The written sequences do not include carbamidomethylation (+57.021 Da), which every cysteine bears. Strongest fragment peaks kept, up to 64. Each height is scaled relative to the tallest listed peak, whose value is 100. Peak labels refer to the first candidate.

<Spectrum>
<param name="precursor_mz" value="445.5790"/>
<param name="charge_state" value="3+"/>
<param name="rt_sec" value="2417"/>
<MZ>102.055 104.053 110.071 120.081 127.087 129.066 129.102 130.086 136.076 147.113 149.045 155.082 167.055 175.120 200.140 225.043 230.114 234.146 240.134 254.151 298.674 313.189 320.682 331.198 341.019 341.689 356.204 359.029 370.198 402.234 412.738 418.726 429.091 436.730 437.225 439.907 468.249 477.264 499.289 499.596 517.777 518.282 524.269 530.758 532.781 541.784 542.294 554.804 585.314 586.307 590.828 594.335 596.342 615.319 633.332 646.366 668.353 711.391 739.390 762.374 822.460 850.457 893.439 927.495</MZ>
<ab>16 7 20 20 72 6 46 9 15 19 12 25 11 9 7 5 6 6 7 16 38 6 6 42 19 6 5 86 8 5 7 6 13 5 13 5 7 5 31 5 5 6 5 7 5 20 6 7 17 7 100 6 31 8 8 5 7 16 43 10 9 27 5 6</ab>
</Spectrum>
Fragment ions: {"147.113": "y1 +K", "234.146": "y2 +S", "331.198": "y3 +P", "402.234": "y4 +A", "499.289": "y5 +P", "596.342": "y6 +P", "298.674": "y6++", "927.495": "y9 +PYA", "590.828": "y11++ +PR", "155.082": "b2 +GP", "668.353": "b6", "739.390": "b7 +A", "370.198": "b7++", "418.726": "b8++ +P", "129.102": "y1-H2O", "130.086": "y1-NH3", "313.189": "y3-H2O", "127.087": "a2", "711.391": "a7", "439.907": "p-NH3+++", "585.314": "internal-PRPYA", "136.076": "immonium Y"}
Call: GPPRPYAPPAPSK
Chance of being right: 0.99
Mods: none | Chemical formula: C62H95N17O16 | Theoretical neutral mass: 1333.7143 Da | Error: +0.7 ppm | Cleavages seen: 9 of 12 | Observed mass: 1333.715 Da

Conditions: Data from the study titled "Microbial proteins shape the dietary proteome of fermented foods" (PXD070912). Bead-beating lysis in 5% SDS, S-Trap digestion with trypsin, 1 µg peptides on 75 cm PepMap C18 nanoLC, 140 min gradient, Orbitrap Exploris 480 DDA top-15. The sample: material: tempeh; extract: SDS lysate, S-Trap tryptic peptides. The peptides come from proteins digested with trypsin. The measurements used Orbitrap Exploris 480 as the mass spectrometer and HCD for fragmentation.